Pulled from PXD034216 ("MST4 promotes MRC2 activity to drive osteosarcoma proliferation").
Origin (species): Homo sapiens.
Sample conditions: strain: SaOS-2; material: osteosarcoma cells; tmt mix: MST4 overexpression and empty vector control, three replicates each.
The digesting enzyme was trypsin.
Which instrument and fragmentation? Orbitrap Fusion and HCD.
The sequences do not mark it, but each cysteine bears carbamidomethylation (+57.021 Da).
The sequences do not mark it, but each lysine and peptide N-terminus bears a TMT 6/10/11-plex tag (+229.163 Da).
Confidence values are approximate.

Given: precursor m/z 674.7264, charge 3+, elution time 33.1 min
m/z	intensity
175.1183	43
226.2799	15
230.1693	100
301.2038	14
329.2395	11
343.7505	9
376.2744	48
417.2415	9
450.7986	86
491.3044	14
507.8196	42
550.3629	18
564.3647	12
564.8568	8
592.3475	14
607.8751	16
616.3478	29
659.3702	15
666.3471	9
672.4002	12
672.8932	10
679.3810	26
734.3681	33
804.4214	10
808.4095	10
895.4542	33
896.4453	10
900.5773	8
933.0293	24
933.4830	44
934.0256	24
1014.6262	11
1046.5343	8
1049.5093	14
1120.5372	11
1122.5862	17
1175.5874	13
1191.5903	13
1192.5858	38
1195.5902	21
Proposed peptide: VKVDNISESTDK
Assignment confidence: secure, 99%
Mods: only the fixed ones
Monoisotopic mass: 2021.1613 Da
Error: -2.0 ppm
Backbone bonds with an ion: 10 of 11
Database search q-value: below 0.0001
Protein: PHD finger protein 3 (PHF3, Q92576)
Position in protein: 1525-1536
Residues the ladder does not order: V3-D4
Interpreted peaks:
175.1183	43	none
226.2799	15	none
230.1693	100	cleaved tag
301.2038	14	none
329.2395	11	b1
343.7505	9	b2^2+
376.2744	48	y1
417.2415	9	none
450.7986	86	b4^2+
491.3044	14	y2
507.8196	42	b5^2+
550.3629	18	none
564.3647	12	b6^2+
564.8568	8	none
592.3475	14	y3
607.8751	16	b7^2+
616.3478	29	none
659.3702	15	none
666.3471	9	none
672.4002	12	b8^2+
672.8932	10	none
679.3810	26	y4
734.3681	33	none
804.4214	10	none
808.4095	10	y5
895.4542	33	y6
896.4453	10	none
900.5773	8	b4
933.0293	24	none
933.4830	44	none
934.0256	24	none
1014.6262	11	b5
1046.5343	8	none
1049.5093	14	none
1120.5372	11	none
1122.5862	17	y8
1175.5874	13	none
1191.5903	13	none
1192.5858	38	none
1195.5902	21	none